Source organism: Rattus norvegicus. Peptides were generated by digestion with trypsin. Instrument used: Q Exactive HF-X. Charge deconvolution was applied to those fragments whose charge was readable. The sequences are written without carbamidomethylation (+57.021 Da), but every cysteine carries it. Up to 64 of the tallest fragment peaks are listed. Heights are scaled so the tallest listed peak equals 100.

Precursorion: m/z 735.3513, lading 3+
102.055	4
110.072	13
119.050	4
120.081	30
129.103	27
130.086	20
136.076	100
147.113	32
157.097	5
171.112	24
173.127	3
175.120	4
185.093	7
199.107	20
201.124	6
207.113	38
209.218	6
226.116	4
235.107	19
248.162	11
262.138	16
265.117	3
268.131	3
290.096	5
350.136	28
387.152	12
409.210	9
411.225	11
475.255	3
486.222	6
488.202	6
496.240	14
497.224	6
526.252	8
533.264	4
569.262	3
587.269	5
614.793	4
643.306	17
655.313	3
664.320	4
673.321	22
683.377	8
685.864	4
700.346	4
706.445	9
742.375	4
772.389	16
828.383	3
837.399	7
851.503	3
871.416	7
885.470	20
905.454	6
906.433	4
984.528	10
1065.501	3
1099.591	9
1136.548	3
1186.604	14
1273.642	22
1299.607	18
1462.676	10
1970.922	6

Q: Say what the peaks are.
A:
- 136.076: imm(Y)
- 207.113: a2
- 147.113: y1
- 120.081: imm(F)
- 350.136: b3
- 129.103: y1-H2O
- 130.086: y1-NH3
- 235.107: b2
- 1299.607: b11
- 643.306: y5
- 262.138: y2
- 496.240: y4
- 110.072: imm(H)
- 1462.676: b12
- 409.210: y3
- 871.416: y14^2
- 201.124: int. LS
- 905.454: y7
- 742.375: y6
- 173.127: int. LS-CO

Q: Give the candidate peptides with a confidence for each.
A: {"YADLSHNRLNDYVFSFDK": 0.99}

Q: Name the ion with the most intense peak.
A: Peak m/z 136.076 -> imm(Y): the immonium ion of tyrosine.

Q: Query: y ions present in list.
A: y1, y2, y3, y4, y5, y6, y7 and y14.

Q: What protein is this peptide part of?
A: Arginine--tRNA ligase, cytoplasmic (Rars1, P40329), residues 505 to 522.